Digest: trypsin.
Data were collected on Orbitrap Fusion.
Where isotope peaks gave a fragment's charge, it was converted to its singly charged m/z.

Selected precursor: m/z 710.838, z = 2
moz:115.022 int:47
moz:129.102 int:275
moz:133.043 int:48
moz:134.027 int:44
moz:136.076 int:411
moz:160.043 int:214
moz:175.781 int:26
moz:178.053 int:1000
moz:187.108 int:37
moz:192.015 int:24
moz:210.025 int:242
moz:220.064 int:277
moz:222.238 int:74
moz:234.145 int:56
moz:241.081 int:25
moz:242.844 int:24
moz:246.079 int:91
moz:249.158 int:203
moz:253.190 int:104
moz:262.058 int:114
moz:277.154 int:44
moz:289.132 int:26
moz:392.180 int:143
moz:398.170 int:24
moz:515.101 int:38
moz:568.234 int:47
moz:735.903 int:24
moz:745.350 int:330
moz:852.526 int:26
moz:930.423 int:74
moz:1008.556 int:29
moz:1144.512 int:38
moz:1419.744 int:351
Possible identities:
1. YLDVGQPGQDNSK (prob. 0.90)
Modifications: none
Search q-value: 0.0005
Measured neutral mass: 1419.661 Da
Order taken from the database: Y1-L2, G5-Q6, P7-N11, S12-K13
Explained peaks: y1-H2O (129.10), immonium Y (136.08), y2 (234.15), a2 (249.16), b2 (277.15), b3 (392.18), y7 (745.35), y9 (930.42), y11 (1144.51)